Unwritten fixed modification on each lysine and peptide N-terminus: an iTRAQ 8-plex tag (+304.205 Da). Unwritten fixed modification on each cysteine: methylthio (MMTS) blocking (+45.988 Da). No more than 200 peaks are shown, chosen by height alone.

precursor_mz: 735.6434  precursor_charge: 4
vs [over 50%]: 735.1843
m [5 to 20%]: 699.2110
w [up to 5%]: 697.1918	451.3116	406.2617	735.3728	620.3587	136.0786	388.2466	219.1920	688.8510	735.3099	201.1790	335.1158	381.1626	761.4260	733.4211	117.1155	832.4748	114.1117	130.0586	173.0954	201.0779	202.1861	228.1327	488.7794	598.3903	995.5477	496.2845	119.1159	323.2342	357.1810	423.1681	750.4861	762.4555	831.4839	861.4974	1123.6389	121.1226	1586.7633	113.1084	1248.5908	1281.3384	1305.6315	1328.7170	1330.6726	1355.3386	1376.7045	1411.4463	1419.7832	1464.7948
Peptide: TVDLQDAEEAVELVQYAYFK
Match confidence: almost certain, 99%
Competing matches: n/a
Elemental formula: C120[13C]14H207N29[15N]2O42
Calculated mass: 2938.5425 Da
Share of listed intensity explained: 10%
Bonds covered: 10 of 19
From protein: DNA replication licensing factor MCM3 (MCM3, P25205)
Neutral mass: 2938.544 Da
Peak identities: tag reporter 113.1084 | tag reporter 114.1117 | tag reporter 117.1155 | tag reporter 119.1159 | tag reporter 121.1226 | Y immonium 136.0786 | b1 406.2617 | y1 451.3116 | y2 598.3903 | b3 620.3587 | y4 832.4748 | b5 861.4974 | y5 995.5477 | b9 1305.6315 | b10 1376.7045 | y9 1464.7948 | b12-18 1586.7633

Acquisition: Material from Homo sapiens was analysed. Sample conditions: strain: Calu-3; material: cells. Proteins were proteolysed with trypsin. Acquired on TripleTOF 5600.